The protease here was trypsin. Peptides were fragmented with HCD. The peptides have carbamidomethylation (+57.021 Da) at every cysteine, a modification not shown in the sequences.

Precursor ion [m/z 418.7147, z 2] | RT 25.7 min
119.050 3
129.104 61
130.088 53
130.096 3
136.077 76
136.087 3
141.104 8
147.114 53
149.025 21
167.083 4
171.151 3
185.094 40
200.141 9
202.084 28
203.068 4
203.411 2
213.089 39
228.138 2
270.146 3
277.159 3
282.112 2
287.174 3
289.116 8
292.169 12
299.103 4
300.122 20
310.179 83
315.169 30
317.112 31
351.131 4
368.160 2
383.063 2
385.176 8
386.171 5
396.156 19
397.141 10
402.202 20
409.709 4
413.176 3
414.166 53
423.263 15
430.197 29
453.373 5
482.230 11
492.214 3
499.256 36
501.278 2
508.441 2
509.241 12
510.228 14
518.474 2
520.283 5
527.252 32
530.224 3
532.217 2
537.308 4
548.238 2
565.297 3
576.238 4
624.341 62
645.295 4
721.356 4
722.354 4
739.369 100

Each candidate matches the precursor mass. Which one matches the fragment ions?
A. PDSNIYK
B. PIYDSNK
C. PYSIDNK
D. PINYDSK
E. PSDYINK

Chosen: A (PDSNIYK). The number of matched b and y ions is 10 for A, 2 for B, 2 for C, 2 for D and 5 for E.

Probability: 99%
Interpreted peaks: 147.114: y1+, 310.179: y2+, 423.263: y3+, 537.308: y4+, 624.341: y5+, 739.369: y6+, 213.089: b2+, 300.122: b3+, 414.166: b4+, 527.252: b5+, 129.104: y1-H2O+, 130.088: y1-NH3+, 292.169: y2-H2O+, 520.283: y4-NH3+, 721.356: y6-H2O+, 282.112: b3-H2O+, 396.156: b4-H2O+, 397.141: b4-NH3+, 509.241: b5-H2O+, 510.228: b5-NH3+, 185.094: a2+, 386.171: a4+, 499.256: a5+, 409.709: p-H2O++, 200.141: int(NI-CO), 202.084: int(SN), 203.068: int(DS), 228.138: int(NI), 277.159: int(IY), 299.103: int(DSN-H2O), 315.169: int(SNI), 317.112: int(DSN), 430.197: int(DSNI), 136.077: immonium Y